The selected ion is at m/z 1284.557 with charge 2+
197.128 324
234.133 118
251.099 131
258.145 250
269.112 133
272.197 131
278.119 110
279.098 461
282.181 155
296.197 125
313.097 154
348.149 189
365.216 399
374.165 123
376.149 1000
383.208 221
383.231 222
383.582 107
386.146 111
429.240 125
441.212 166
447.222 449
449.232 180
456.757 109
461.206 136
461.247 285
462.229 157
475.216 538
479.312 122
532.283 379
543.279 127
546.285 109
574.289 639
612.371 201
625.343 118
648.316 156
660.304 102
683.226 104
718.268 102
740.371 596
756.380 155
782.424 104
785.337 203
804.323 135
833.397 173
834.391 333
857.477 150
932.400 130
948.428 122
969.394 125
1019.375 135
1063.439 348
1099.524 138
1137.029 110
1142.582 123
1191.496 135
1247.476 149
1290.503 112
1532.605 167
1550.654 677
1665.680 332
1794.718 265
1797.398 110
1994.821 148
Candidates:
#1 DYPVVSIEDPFDQDDWDAWQK [99%]
Mods: none; Calculated monoisotopic mass: 2567.1129 Da; Explained intensity: 53%; Bonds covered: 13 of 20; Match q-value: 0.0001; Observed mass: 2567.099 Da; Order taken from the database: D1-Y2, S6-I7, P10-D12, W16-D17, W19-K21
Marked peaks:
internal-PV 197.128
a2 251.099
y2-NH3 258.145
b2 279.098
internal-PVV 296.197
a3 348.149
b3 376.149
internal-PVVS 383.231
a4 447.222
y3 461.247
b4 475.216
y4 532.283
b5 574.289
internal-PFDQDD 718.268
b7-H2O 756.380
y6 833.397
y7 948.428
y8 1063.439
y9 1191.496
y12 1550.654
y13 1665.680
y14 1794.718
y16 1994.821

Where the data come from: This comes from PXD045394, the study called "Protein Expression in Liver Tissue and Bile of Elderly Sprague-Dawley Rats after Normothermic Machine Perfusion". The sample derives from Rattus norvegicus. Sample conditions: strain: Sprague-Dawley; material: liver tissue. Digested with trypsin. Mass spectrometer: impact II.